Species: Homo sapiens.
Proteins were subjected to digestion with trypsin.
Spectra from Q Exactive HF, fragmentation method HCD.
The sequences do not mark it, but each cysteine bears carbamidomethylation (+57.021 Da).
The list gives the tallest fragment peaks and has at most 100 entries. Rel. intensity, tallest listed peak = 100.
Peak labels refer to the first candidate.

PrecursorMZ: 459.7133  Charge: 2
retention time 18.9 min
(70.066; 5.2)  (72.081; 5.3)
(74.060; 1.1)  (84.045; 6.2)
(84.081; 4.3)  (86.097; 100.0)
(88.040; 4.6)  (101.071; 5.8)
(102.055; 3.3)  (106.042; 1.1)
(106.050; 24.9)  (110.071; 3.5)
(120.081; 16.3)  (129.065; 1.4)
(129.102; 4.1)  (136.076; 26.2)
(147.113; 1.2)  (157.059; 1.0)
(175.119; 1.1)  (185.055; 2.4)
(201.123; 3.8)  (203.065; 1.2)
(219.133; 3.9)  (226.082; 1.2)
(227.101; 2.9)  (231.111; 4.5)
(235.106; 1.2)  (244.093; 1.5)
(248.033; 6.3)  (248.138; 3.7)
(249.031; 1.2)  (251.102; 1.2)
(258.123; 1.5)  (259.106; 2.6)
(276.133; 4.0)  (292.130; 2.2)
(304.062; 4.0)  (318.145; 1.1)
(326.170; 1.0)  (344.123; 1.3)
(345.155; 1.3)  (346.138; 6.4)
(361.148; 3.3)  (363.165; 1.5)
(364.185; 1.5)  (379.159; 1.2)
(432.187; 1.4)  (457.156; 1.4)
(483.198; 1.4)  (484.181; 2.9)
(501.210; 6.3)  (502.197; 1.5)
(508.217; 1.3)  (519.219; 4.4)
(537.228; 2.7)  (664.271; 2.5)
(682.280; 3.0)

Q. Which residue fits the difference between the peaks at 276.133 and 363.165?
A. Delta = 87.032; match: serine (S) (residue mass 87.032).

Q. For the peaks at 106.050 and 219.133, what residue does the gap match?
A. The residue matching the gap of 113.083 is leucine or isoleucine (L/I), residue mass 113.084.

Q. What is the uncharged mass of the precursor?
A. 917.412 Da = 2 × (m/z − 1.00728).

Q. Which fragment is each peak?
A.
106.050  y(1)
219.133  y(2)
276.133  b(2)
363.165  b(3)
537.228  b(5)
88.040  y(1)-H2O
201.123  y(2)-H2O
364.185  y(3)-H2O
258.123  b(2)-H2O
259.106  b(2)-NH3
345.155  b(3)-H2O
346.138  b(3)-NH3
432.187  b(4)-H2O
519.219  b(5)-H2O
682.280  b(6)-H2O
101.071  a(1)
248.138  a(2)
235.106  internal FS
251.102  internal SY
84.045  imm. Q-NH3
86.097  imm. L/I
120.081  imm. F
136.076  imm. Y

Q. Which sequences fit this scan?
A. QFSSSYLS
Confidence: high

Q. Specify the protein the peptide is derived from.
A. Keratin, type I cytoskeletal 9 (KRT9, P35527), residues 5 to 12.

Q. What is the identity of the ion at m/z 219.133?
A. Peak at m/z 219.133, assigned y(2): the last 2 residues (LS), charge 1+.